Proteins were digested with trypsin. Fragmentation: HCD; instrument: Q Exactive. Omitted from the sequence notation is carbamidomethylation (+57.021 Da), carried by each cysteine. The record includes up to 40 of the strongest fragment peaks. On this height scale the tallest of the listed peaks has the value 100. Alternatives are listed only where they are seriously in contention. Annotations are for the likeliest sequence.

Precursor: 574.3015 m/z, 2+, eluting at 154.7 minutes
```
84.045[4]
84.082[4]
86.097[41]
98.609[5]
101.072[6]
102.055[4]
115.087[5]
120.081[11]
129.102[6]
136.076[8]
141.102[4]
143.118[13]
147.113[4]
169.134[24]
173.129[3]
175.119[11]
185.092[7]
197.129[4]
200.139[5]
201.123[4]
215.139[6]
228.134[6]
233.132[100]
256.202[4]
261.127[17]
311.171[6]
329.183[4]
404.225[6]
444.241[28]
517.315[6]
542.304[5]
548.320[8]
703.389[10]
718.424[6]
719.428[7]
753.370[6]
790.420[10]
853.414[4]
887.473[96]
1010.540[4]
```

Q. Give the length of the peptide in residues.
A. Residues: 9.

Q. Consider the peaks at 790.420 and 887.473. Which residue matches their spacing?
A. Gap 97.053: proline (P), residue mass 97.053.

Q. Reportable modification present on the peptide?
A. Yes, as follows: oxidation on M1.

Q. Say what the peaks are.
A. 84.045 immonium Q-NH3 | 86.097 immonium L/I | 101.072 immonium Q | 175.119 y(1)+ | 185.092 internal PS | 197.129 b(2)-CH4SO+ | 215.139 internal LT | 233.132 a(2)+ | 261.127 b(2)+ | 404.225 y(3)+ | 444.241 y(7)++ | 542.304 precursor-CH4SO++ | 703.389 y(5)+ | 790.420 y(6)+ | 887.473 y(7)+

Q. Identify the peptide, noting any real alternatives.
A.
1. M(+15.99)LPSWLTQR (prob. 99%)

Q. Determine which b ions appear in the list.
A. b2.